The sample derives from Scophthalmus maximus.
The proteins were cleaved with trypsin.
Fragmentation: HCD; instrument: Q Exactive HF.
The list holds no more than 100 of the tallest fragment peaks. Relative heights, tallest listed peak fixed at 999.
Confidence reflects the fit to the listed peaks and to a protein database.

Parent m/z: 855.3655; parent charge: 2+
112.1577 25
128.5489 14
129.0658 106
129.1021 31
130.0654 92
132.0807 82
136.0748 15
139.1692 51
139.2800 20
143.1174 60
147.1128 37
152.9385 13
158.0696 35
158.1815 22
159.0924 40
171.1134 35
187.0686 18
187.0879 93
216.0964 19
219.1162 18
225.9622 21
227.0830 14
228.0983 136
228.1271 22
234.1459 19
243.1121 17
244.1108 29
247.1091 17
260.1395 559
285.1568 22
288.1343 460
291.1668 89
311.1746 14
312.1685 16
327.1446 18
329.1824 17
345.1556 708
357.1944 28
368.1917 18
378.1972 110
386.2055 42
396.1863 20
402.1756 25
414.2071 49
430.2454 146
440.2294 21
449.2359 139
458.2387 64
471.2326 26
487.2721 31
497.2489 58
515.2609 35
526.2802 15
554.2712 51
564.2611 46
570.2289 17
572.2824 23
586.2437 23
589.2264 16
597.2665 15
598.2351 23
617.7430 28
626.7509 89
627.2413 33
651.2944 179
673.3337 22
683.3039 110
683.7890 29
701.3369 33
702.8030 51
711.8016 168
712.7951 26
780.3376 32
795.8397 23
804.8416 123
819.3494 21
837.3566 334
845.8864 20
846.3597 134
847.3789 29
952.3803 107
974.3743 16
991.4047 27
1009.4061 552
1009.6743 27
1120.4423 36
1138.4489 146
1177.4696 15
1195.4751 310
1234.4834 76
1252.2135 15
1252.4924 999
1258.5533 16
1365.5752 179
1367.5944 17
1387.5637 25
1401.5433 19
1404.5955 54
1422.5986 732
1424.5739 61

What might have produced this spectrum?
TWGLGGEGDGESDASGSK - 99%

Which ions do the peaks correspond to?
129.10  y1-18
143.12  GL-28 internal
147.11  y1
159.09  imm(W)
171.11  GL internal
216.10  ASG internal
234.15  y2
260.14  a2
285.16  GLGG internal
288.13  b2
291.17  y3
327.14  b3-18
345.16  b3
357.19  WGL internal
378.20  y4
430.25  a4
440.23  b4-18
449.24  y5
458.24  b4
497.25  b5-18
515.26  b5
554.27  b6-18
564.26  y6
572.28  b6
598.24  y13^2
617.74  y14-18^2
626.75  y14^2
651.29  y7
702.80  y16-18^2
711.80  y16^2
780.34  y8
795.84  y17-18^2
804.84  y17^2
819.35  y9-18
837.36  y9
846.36  p-18^2
952.38  y10
991.40  y11-18
1009.41  y11
1120.44  y12-18
1138.45  y12
1177.47  y13-18
1195.48  y13
1234.48  y14-18
1252.49  y14
1365.58  y15
1401.54  b15-18
1404.60  y16-18
1422.60  y16

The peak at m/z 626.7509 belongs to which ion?
Assignment for m/z 626.7509: y14^2, i.e. the last 14 residues (GGEGDGESDASGSK), charge 2+.

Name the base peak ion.
m/z 1252.4924 is labelled y14, which refers to the last 14 residues (GGEGDGESDASGSK), charge 1+.

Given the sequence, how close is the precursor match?
From the calculated m/z, 855.3661, an error of -0.7 ppm follows.

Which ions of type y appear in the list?
y1, y2, y3, y4, y5, y6, y7, y8, y9, y10, y11, y12, y13, y14, y15, y16 and y17.